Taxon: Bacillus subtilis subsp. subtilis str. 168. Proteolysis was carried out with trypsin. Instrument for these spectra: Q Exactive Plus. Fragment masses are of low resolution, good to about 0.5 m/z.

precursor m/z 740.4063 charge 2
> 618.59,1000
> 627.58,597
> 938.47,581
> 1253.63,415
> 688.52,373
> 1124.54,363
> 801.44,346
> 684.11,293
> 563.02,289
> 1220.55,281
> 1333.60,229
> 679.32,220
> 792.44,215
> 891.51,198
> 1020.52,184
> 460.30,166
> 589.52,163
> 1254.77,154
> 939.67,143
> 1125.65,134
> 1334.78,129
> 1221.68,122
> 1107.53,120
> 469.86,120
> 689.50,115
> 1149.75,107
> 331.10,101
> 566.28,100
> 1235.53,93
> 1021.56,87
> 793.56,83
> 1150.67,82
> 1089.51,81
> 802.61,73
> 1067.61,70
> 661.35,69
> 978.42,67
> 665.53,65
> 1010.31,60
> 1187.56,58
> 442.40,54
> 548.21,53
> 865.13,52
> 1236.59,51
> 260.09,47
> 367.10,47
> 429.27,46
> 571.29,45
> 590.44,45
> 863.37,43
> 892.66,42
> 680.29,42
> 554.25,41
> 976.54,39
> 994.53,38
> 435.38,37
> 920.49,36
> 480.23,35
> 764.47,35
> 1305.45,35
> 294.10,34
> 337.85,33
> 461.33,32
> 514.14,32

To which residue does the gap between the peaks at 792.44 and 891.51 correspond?
Gap: 99.07 | Match: valine (V) | Residue mass: 99.07

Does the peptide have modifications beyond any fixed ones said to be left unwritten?
No, nothing to report.

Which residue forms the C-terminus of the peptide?
Lysine, symbol K.

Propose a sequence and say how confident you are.
LIEGEHLVEEALK, confident, 99%

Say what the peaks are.
260.09  y2
331.10  y3
442.40  y4-H2O
460.30  y4
461.33  y4 isotope
469.86  y8²⁺
563.02  y10²⁺
571.29  y5-H2O
618.59  y11-H2O²⁺
627.58  y11²⁺
661.35  b6-H2O
679.32  b6
680.29  b6 isotope
684.11  y12²⁺
688.52  y6
689.50  y6 isotope
764.47  a7
792.44  b7
793.56  b7 isotope
801.44  y7
802.61  y7 isotope
891.51  b8
892.66  b8 isotope
920.49  y8-H2O
938.47  y8
1020.52  b9
1021.56  b9 isotope
1067.61  y9
1107.53  y10-NH3
1124.54  y10
1125.65  y10 isotope
1220.55  b11
1221.68  b11 isotope
1235.53  y11-H2O
1253.63  y11
1254.77  y11 isotope
1333.60  b12
1334.78  b12 isotope